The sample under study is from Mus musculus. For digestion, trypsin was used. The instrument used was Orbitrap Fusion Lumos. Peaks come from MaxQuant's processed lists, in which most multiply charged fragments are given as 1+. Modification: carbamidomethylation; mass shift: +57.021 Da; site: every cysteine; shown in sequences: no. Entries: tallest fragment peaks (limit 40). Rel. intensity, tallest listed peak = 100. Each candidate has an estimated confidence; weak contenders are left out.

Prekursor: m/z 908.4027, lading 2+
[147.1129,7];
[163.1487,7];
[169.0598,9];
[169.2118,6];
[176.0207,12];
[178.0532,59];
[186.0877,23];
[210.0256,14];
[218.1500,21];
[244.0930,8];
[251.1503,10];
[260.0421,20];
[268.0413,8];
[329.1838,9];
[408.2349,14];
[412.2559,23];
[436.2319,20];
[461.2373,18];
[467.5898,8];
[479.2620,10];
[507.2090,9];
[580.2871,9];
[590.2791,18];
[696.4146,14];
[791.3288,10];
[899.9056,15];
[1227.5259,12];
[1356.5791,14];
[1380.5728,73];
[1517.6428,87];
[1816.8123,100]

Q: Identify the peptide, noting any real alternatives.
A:
#1 GQLHGSSDESEVENEAK (very high, 99%)

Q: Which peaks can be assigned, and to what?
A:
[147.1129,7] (y_1);
[163.1487,7] (?);
[169.0598,9] (b_2-NH3);
[169.2118,6] (?);
[176.0207,12] (?);
[178.0532,59] (?);
[186.0877,23] (b_2);
[210.0256,14] (?);
[218.1500,21] (y_2);
[244.0930,8] (internal-EN);
[251.1503,10] (internal-LH);
[260.0421,20] (?);
[268.0413,8] (?);
[329.1838,9] (y_3-H2O);
[408.2349,14] (a_4);
[412.2559,23] (?);
[436.2319,20] (b_4);
[461.2373,18] (y_4);
[467.5898,8] (?);
[479.2620,10] (?);
[507.2090,9] (?);
[580.2871,9] (b_6);
[590.2791,18] (y_5);
[696.4146,14] (?);
[791.3288,10] (b_15-NH3++);
[899.9056,15] (?);
[1227.5259,12] (?);
[1356.5791,14] (?);
[1380.5728,73] (y_13);
[1517.6428,87] (y_14);
[1816.8123,100] (?)

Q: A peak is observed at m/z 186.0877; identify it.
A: Ion b_2 is the peak at m/z 186.0877: the first 2 residues (GQ), charge 1+.

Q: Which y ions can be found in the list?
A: y1, y2, y4, y5, y13 and y14.

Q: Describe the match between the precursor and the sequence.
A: The error is -0.6 ppm, given a calculated m/z of 908.4032.

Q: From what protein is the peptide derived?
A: U3 small nucleolar RNA-associated protein 18 homolog (Utp18, Q5SSI6), residues 109 to 125.